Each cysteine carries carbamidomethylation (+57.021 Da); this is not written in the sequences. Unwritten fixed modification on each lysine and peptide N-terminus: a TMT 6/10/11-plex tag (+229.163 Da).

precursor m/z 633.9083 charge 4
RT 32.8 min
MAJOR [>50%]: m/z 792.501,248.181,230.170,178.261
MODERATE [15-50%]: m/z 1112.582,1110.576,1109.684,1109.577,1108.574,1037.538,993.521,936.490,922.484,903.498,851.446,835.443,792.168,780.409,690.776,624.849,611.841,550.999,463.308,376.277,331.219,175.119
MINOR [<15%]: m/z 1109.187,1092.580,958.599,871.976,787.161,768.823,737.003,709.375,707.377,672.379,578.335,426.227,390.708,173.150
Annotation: 230.170 intact tag; 376.277 y1; 463.308 y2; 578.335 y3; 690.776 b11³⁺; 707.377 y4; 903.498 y6
Match: KKGAVTKPVEDSK
Confidence: 90%
Modifications: only the fixed ones; Chemical formula: C100[13C]20H207N22[15N]5O30; Precursor error: +0.6 ppm; Protein match: NADH dehydrogenase [ubiquinone] flavoprotein 3, mitochondrial (Ndufv3, G3HLE5); Species: Cricetulus griseus; Measured neutral mass: 2531.604 Da
Apparently also in the isolation window: TTYGGAAAAVR, charge 2, m/z 633.85; its peaks: 175.119 y1; 672.379 y8; 709.375 b5; 780.409 b6; 835.443 y9; 851.446 b7; 922.484 b8; 936.490 y10; 993.521 b9

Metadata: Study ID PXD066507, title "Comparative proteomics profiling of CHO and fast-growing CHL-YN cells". The biological material was derived from Cricetulus griseus. Sample conditions: tmt channels: CHO-K1-IgG cells, CHL-YN-IgG cells, lung tissue (triplicates); fraction: 24. Proteolytic enzyme: trypsin. Fragmentation by HCD; spectra measured on Orbitrap Fusion Lumos.